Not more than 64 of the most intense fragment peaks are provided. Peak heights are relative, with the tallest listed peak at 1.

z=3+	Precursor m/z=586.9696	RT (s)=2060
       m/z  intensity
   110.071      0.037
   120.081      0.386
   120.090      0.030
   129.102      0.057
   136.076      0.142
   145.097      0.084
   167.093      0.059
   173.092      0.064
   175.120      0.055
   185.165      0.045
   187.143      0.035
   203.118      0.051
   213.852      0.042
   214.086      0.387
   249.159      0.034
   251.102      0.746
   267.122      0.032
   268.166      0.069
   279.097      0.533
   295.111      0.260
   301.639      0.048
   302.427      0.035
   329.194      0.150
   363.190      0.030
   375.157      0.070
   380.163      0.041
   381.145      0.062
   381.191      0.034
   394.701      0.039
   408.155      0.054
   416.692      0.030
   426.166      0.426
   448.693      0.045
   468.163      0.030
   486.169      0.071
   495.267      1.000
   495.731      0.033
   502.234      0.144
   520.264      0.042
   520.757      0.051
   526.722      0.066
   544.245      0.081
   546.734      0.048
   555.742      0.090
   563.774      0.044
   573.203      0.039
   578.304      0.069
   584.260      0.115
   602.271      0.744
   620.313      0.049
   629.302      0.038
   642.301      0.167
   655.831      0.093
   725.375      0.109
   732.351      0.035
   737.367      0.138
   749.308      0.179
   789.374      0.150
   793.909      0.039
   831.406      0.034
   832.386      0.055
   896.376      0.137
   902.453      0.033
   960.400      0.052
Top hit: ATLYALSHAVNNYH(+57.02)K
P(correct): 0.35
Also possible: none in contention
Assignments:
m/z 110.071: imm(H)
m/z 129.102: y1-H2O
m/z 136.076: imm(Y)
m/z 145.097: a2
m/z 173.092: b2
m/z 268.166: b3-H2O
m/z 520.264: y8++
m/z 563.774: y9++
m/z 620.313: y10++
m/z 655.831: y11++
m/z 732.351: y5
m/z 737.367: y12++
m/z 793.909: y13++
m/z 831.406: y6
m/z 902.453: y7

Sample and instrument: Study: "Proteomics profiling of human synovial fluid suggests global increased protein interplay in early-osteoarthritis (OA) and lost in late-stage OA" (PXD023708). The sample analysed here came from Homo sapiens. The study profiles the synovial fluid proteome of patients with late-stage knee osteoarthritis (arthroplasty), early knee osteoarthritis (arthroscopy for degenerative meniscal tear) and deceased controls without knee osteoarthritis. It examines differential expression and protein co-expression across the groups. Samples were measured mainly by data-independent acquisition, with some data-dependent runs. The sample: material: synovial fluid; clinical group: knee osteoarthritis. The digesting enzyme was trypsin. Peptides were fragmented with HCD and the spectra were recorded on Q Exactive HF-X.